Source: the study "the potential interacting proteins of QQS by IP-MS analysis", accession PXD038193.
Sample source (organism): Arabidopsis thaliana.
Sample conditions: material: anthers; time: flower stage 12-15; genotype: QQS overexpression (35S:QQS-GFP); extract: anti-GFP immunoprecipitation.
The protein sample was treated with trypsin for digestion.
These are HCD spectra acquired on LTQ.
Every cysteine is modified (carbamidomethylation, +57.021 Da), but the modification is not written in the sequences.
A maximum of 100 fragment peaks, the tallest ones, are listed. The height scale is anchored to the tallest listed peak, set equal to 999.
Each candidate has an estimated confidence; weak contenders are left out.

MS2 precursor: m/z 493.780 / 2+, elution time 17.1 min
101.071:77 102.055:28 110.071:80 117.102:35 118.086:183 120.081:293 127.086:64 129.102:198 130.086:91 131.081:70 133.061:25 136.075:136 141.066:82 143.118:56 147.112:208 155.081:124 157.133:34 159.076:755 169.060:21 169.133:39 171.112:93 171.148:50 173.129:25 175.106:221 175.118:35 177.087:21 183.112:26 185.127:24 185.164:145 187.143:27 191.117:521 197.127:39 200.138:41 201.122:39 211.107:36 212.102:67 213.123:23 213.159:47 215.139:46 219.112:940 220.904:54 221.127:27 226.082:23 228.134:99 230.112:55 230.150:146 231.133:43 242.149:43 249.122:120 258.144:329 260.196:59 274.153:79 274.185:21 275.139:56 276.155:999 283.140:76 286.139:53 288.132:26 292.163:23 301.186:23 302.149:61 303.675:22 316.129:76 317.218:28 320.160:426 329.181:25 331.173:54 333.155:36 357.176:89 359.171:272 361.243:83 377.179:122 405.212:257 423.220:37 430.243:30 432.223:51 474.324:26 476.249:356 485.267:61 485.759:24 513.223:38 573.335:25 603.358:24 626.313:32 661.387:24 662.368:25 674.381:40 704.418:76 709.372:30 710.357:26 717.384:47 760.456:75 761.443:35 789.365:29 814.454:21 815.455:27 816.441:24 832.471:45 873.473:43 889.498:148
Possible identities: {"PGQTEITLK": "strong, 90%"}
Theoretical neutral mass: 985.5444 Da; Matched intensity: 14%; Backbone bonds with an ion: 7 of 8; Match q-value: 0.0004; Observed mass: 985.545 Da; Order taken from the database: T4-E5
Ion assignments: 147.112 y1, 260.196 y2, 361.243 y3, 474.324 y4, 704.418 y6, 832.471 y7, 889.498 y8, 155.081 b2, 283.140 b3, 513.223 b5, 626.313 b6, 129.102 y1-H2O, 130.086 y1-NH3, 814.454 y7-H2O, 815.455 y7-NH3, 127.086 a2, 485.267 p-NH3++, 101.071 immonium Q, 102.055 immonium E